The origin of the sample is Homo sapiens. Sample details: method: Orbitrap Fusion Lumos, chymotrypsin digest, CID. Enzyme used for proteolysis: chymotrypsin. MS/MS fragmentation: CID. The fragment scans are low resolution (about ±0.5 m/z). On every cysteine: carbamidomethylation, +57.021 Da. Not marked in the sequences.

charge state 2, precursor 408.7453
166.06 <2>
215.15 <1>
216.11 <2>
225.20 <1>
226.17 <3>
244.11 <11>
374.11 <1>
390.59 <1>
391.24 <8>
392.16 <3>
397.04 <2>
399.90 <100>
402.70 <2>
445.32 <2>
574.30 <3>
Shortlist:
1. ELEGKIK, favoured, 75%
2. something unlisted, outside chance, 25%
Peaks accounted for:
445.32  y4
574.30  y5
226.17  b2-NH3
399.90  parent-H2O²⁺